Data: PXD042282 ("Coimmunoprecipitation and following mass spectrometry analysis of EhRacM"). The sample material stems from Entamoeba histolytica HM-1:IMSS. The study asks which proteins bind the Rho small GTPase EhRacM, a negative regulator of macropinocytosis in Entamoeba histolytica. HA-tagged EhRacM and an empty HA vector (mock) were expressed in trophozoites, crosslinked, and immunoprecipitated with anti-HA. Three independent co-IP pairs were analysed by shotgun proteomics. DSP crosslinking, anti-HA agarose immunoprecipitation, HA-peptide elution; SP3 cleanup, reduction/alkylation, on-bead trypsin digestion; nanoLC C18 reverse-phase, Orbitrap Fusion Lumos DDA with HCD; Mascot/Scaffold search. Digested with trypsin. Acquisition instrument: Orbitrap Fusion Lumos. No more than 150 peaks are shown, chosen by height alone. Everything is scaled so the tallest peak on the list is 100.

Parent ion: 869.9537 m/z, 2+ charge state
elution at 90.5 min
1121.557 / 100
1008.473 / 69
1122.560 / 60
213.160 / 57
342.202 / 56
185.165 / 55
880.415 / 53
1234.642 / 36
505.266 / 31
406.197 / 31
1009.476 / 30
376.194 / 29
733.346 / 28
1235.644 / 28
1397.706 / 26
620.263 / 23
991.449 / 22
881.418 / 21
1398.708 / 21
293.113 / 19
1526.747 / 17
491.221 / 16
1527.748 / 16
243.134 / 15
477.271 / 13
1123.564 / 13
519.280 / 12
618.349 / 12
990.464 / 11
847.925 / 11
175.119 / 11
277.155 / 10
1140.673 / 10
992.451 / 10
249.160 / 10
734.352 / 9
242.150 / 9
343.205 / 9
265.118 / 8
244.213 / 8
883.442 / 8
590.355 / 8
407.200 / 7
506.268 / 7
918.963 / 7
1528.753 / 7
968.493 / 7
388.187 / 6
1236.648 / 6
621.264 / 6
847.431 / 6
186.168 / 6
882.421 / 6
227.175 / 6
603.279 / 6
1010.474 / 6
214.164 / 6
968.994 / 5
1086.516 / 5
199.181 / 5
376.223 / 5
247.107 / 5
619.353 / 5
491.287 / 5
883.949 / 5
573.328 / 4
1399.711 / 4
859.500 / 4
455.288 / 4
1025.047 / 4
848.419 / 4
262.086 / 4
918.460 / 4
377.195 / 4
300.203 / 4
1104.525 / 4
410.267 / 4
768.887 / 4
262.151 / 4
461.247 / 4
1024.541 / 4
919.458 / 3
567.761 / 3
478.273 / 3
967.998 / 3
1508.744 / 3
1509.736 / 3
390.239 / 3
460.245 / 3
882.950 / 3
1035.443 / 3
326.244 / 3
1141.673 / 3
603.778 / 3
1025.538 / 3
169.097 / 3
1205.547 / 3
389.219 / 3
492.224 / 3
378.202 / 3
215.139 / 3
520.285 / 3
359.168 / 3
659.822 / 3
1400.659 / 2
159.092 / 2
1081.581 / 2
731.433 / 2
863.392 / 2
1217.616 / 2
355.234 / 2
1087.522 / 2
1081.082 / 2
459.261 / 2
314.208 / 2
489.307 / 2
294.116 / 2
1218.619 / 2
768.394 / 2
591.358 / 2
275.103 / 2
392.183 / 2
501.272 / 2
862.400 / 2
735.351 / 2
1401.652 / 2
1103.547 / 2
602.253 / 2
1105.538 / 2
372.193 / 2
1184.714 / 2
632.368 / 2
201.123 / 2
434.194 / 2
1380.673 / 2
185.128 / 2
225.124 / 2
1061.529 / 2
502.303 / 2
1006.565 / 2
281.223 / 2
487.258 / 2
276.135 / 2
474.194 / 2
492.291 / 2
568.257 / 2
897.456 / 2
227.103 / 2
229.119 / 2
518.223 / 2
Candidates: {"VLEYIIQFIEDNSR": 0.99}
PTMs: none | Calculated mass: 1737.8938 Da | Mass error: -0.5 ppm | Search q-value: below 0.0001 | Observed mass: 1737.893 Da | Order not fixed by the main ion series: V1-L2
Assignments: 175.119: y1, 262.151: y2, 376.194: y3, 491.221: y4, 620.263: y5, 733.346: y6, 880.415: y7, 1008.473: y8, 1121.557: y9, 1234.642: y10, 1397.706: y11, 1526.747: y12, 213.160: b2, 342.202: b3, 505.266: b4, 618.349: b5, 731.433: b6, 859.500: b7, 1006.565: b8, 359.168: y3-17, 474.194: y4-17, 602.253: y5-18, 862.400: y7-18, 863.392: y7-17, 990.464: y8-18, 991.449: y8-17, 1103.547: y9-18, 1104.525: y9-17, 1217.616: y10-17, 1380.673: y11-17, 1508.744: y12-18, 487.258: b4-18, 185.165: a2, 314.208: a3, 477.271: a4, 590.355: a5, 199.181: internal II-28, 215.139: internal LE-28, 225.124: internal LE-18, 227.175: internal II, 242.150: internal IQ, 243.134: internal LE, 249.160: internal YI-28, 265.118: internal EY-28, 275.103: internal EY-18, 276.135: internal QF, 277.155: internal YI, 293.113: internal EY, 355.234: internal IIQ, 388.187: internal LEY-18, 389.219: internal IQF, 390.239: internal YII, 406.197: internal LEY, 502.303: internal IIQF, 519.280: internal LEYI, 186.168: a2 isotope, 214.164: b2 isotope, 294.116: internal EY isotope, 343.205: b3 isotope, 377.195: y3 isotope, 407.200: internal LEY isotope, 478.273: a4 isotope, 492.224: y4 isotope, 506.268: b4 isotope, 520.285: internal LEYI isotope, 591.358: a5 isotope, 619.353: b5 isotope, 621.264: y5 isotope, 734.352: y6 isotope, 735.351: y6 2nd isotope, 881.418: y7 isotope, 882.421: y7 2nd isotope, 992.451: y8-17 isotope, 1009.476: y8 isotope, 1010.474: y8 2nd isotope, 1105.538: y9-17 isotope, 1122.560: y9 isotope, 1123.564: y9 2nd isotope, 1218.619: y10-17 isotope, 1235.644: y10 isotope, 1236.648: y10 2nd isotope, 1398.708: y11 isotope, 1399.711: y11 2nd isotope, 1509.736: y12-18 isotope, 1527.748: y12 isotope, 1528.753: y12 2nd isotope